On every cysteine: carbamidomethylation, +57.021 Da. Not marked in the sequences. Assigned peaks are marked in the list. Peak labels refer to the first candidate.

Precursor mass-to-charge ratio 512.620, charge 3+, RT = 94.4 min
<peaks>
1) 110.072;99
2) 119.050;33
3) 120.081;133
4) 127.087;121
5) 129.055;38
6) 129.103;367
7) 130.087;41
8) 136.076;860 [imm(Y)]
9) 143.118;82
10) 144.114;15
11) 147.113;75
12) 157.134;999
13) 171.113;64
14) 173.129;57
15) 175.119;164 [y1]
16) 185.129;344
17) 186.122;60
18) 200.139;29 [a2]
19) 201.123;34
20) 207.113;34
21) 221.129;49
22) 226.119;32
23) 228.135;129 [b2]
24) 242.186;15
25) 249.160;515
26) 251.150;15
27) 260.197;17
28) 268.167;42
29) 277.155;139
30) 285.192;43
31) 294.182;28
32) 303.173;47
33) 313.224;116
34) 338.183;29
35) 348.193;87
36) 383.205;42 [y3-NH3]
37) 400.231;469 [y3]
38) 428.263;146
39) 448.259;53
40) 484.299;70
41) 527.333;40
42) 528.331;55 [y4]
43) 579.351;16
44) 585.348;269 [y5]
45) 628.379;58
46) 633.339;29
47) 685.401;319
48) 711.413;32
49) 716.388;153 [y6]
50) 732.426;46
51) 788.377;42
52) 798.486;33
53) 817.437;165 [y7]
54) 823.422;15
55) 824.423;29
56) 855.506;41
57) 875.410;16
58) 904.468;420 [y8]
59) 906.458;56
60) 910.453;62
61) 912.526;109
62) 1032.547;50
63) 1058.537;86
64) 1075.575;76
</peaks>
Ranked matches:
- [Carbamyl]-ALYIKSTMGKPQR: probable, 95%
Chemical formula: C67H114N20O19S | Intensity explained: 35% | Backbone bonds with an ion: 8 of 12 | Source protein: Large ribosomal subunit protein uL1 (RPL10A, P62906) | Residues: 203-215 | Taxon: Homo sapiens | Observed mass: 1534.838 Da | Order taken from the database: A1-L2, Y3-K5, P11-Q12

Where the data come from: The sample under study is from Homo sapiens. Sample details: strain: HEK293T; material: cells; method: Q Exactive, data-dependent MS/MS. enzyme=trypsin. The peptide ions were fragmented by HCD.